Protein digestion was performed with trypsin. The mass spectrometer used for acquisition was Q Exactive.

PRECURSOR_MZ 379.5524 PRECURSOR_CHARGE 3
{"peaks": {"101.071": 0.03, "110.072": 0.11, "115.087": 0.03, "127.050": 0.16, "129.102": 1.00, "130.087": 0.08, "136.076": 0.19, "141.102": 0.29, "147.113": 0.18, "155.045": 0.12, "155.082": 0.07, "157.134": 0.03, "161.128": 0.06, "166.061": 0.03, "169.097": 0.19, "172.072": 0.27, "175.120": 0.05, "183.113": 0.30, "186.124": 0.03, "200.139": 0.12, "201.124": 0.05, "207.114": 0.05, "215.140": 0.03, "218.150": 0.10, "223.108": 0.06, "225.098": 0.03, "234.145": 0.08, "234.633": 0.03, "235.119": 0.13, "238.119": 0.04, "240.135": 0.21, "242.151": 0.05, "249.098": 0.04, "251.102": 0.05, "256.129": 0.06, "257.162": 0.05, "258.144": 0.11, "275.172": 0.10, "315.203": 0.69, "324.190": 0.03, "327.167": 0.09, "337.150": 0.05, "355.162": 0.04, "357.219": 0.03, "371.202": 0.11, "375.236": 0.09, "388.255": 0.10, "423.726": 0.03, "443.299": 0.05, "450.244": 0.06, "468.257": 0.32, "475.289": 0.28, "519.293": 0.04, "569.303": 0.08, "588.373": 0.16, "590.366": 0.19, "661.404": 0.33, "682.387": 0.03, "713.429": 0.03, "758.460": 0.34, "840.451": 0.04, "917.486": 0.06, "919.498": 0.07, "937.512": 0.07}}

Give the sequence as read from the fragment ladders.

Converting the precursor at m/z 379.5524 (3+) to neutral mass gives 1135.635 Da.

y ions in order from the C-terminus, measured from water plus a proton (19.018):
y1 147.113: +128.095 = K
y2 234.145: +87.032 = S
y3 371.202: +137.057 = H
y4 468.257: +97.055 = P
y5 569.303: +101.046 = T
y6 682.387: +113.084 = L/I
y8 840.451: +158.064 = possibly A + S, or G + T (order not shown)
y9 937.512: +97.061 = P
Delta (MH+ - last y): 199.13 = possibly A + K (order not shown)

Reading, N- to C-terminus: [gap 199.13]P[gap 158.064]LTPHSK (unresolved stretches are given as masses). I and L are not distinguished.

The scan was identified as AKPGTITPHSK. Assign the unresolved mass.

199.13 Da is AK, whose residues add up to 199.132.
158.064 Da is GT, whose residues add up to 158.069.
The peptide's calculated mass is 1135.635 Da.

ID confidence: near certain
What each peak is: 129.102 is y1-H2O; 468.257 is y4; 183.113 is b2-NH3; 169.097 is b4-NH3²⁺; 147.113 is y1; 200.139 is b2; 371.202 is y3; 110.072 is H immonium; 569.303 is y5; 130.087 is y1-NH3; 234.145 is y2; 937.512 is y9; 919.498 is y9-H2O; 450.244 is y4-H2O; 256.129 is PGT internal; 840.451 is y8; 238.119 is PGT-H2O internal; 234.633 is y4²⁺; 682.387 is y6